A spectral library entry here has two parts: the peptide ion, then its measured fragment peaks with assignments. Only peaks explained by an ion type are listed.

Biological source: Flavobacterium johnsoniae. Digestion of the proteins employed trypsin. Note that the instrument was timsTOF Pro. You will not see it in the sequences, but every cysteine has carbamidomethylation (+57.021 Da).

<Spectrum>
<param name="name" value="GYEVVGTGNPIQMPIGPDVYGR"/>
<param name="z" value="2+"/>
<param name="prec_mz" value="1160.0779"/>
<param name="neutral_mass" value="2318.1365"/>
<mz>2319.143 973.513 763.373 877.408 1771.896 1346.628 1104.542 706.348 449.201 548.276 1087.546 1232.602 605.293 1151.065 876.457 421.209 1215.591 350.137 689.325</mz>
<relInt>1.00 0.13 0.08 0.07 0.06 0.05 0.04 0.04 0.03 0.03 0.02 0.02 0.02 0.02 0.01 0.01 0.01 0.01 0.01</relInt>
<ann>"p" "y9" "b8" "b9" "y17" "b13" "y10" "b7" "b4" "b5" "b11" "y11" "b6" "p-H2O++" "y8" "a4" "b12" "b3" "y6-NH3"</ann>
</Spectrum>
Confidence: 99%

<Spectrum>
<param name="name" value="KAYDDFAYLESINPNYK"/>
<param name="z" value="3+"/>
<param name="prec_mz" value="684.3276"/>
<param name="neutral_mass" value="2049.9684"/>
<mz>974.423 811.362 835.434 521.272 635.320 593.263 748.396 1077.560 1087.516 964.461 721.353 310.176 544.260 424.223 740.328</mz>
<relInt>1.00 0.79 0.63 0.52 0.49 0.34 0.25 0.24 0.21 0.17 0.14 0.09 0.08 0.08 0.07</relInt>
<ann>"b8" "b7" "y7" "y4" "y5" "b5" "y6" "y9" "b9" "y8" "y12-NH3++" "y2" "b9++" "y3" "b6"</ann>
</Spectrum>
Confidence: 99%

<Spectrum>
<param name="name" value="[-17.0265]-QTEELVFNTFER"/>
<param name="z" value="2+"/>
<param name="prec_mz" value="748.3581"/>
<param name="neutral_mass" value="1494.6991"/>
<mz>813.390 471.174 912.460 584.255 666.323 1025.542 683.323 342.128 552.279 451.233 304.166 649.301 796.372 566.253 324.114 443.177 895.424 1028.450 453.160 665.319 1154.594 894.457</mz>
<relInt>1.00 0.48 0.47 0.44 0.30 0.19 0.12 0.12 0.09 0.05 0.04 0.04 0.04 0.04 0.03 0.03 0.03 0.03 0.02 0.02 0.02 0.01</relInt>
<ann>"y6" "b4" "y7" "b5" "y5" "y8" "b6" "b3" "y4" "y3" "y2" "y5-NH3" "y6-NH3" "b5-H2O" "b3-H2O" "a4" "y7-NH3" "b9-NH3" "b4-H2O" "b6-H2O" "y9" "y7-H2O"</ann>
</Spectrum>
Confidence: 99%